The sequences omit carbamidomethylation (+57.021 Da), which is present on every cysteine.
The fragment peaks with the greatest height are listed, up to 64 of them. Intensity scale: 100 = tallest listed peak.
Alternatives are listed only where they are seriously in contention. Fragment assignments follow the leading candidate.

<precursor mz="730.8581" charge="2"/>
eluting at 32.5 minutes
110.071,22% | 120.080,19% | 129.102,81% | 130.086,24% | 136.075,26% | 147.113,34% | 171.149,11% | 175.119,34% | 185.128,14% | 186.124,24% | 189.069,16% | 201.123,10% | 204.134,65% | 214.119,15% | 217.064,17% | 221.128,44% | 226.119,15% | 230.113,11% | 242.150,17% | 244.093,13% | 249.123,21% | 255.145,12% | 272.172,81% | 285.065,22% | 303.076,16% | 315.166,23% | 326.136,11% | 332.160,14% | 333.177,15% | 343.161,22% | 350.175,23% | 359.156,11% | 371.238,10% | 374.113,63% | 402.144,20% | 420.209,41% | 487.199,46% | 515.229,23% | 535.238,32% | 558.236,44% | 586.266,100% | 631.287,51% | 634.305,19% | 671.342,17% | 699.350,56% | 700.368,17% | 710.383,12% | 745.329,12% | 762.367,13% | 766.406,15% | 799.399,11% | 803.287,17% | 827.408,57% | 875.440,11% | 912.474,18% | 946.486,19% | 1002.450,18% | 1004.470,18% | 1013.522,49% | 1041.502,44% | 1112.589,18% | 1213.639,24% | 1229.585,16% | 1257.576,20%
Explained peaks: 147.113 y1; 204.134 y2; 333.177 y3; 420.209 y4; 535.238 y5; 634.305 y6; 762.367 y7; 875.440 y8; 946.486 y9; 217.064 b2; 402.144 b4; 515.229 b5; 586.266 b6; 699.350 b7; 827.408 b8; 1041.502 b10; 1257.576 b12; 129.102 y1-18; 130.086 y1-17; 186.124 y2-18; 315.166 y3-18; 1112.589 y11-18; 189.069 a2; 1229.585 a12; 343.161 int(QVD)
Likeliest peptide: M[+15.9949]S[-18.0106]NALAIQVDSEGK (80%) or something else (20%)

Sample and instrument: Sample organism: Homo sapiens. Digestion was done with trypsin. How were the spectra acquired? On Orbitrap Fusion Lumos, using HCD.